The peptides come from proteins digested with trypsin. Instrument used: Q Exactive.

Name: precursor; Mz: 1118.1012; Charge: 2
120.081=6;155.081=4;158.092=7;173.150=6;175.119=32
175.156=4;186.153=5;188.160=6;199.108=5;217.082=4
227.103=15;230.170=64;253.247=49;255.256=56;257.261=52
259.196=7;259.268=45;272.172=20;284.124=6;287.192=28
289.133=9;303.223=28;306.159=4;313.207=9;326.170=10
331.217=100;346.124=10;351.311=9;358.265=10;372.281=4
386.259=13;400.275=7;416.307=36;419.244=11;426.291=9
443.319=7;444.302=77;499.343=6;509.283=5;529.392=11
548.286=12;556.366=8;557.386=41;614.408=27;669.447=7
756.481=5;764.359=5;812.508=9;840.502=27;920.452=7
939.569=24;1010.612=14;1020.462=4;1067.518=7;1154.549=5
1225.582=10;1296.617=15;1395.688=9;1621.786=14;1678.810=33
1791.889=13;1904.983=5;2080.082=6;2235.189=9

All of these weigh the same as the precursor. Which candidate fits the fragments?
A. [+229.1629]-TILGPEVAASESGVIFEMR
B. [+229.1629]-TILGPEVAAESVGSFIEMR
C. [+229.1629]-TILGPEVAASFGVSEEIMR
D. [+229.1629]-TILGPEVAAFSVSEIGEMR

C, sequence [+229.1629]-TILGPEVAASFGVSEEIMR.

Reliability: 99%
Marked peaks:
| m/z | ion |
|---|---|
| 120.081 | immonium F |
| 155.081 | GP internal |
| 158.092 | y1-17 |
| 175.119 | y1 |
| 199.108 | PE-28 internal |
| 217.082 | SE internal |
| 227.103 | PE internal |
| 230.170 | cleaved tag |
| 284.124 | GPE internal |
| 289.133 | y2-17 |
| 303.223 | a1 |
| 306.159 | y2 |
| 326.170 | PEV internal |
| 331.217 | b1 |
| 346.124 | SEE internal |
| 416.307 | a2 |
| 419.244 | y3 |
| 426.291 | b2-18 |
| 444.302 | b2 |
| 529.392 | a3 |
| 548.286 | y4 |
| 557.386 | b3 |
| 614.408 | b4 |
| 764.359 | y6 |
| 812.508 | a6 |
| 840.502 | b6 |
| 920.452 | y8 |
| 939.569 | b7 |
| 1010.612 | b8 |
| 1067.518 | y9 |
| 1154.549 | y10 |
| 1225.582 | y11 |
| 1296.617 | y12 |
| 1395.688 | y13 |
| 1621.786 | y15 |
| 1678.810 | y16 |
| 1791.889 | y17 |
| 1904.983 | y18 |
| 2235.189 | precursor |